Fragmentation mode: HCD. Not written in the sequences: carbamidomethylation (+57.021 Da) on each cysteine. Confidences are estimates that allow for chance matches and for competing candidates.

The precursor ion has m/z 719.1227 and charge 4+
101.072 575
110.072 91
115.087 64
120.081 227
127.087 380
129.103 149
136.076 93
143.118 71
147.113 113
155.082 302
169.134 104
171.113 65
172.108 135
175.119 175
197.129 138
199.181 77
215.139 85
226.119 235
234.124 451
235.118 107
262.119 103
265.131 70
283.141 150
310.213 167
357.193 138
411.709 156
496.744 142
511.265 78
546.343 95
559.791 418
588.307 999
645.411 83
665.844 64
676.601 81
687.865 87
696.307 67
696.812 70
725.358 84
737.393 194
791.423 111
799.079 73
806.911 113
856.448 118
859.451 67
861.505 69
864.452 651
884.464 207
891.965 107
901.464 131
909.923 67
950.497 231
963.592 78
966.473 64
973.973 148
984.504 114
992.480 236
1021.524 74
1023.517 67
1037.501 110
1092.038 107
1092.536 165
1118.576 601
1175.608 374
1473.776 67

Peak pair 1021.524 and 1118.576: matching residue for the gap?
That is a gap of 97.052, so it matches proline (P) (residue mass 97.053).

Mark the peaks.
{"175.119": "y1", "737.393": "y6", "884.464": "y7", "1021.524": "y8", "511.265": "y8^2", "1118.576": "y9", "559.791": "y9^2", "909.923": "y15^2", "973.973": "y16^2", "1023.517": "y17^2", "1092.038": "y18^2", "799.079": "y20^3", "864.452": "y22^3", "155.082": "b2", "283.141": "b3", "265.131": "b3-18", "127.087": "a2", "310.213": "internal-PVL", "546.343": "internal-PVLVH", "645.411": "internal-PVLVHV", "101.072": "imm. Q", "110.072": "imm. H", "120.081": "imm. F", "136.076": "imm. Y", "1092.536": "y18^2+i"}

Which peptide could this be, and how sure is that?
GPQPVLVHVKDENDQVPHFSQAIYR (99%)

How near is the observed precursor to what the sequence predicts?
That is an error of -0.1 ppm, since the calculated m/z is 719.1228.

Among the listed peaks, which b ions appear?
b2 and b3.

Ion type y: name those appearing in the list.
y1, y6, y7, y8, y9, y15, y16, y17, y18, y20 and y22.

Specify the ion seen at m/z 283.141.
Ion: b3. m/z: 283.141. Corresponds to the first 3 residues (GPQ), charge 1+.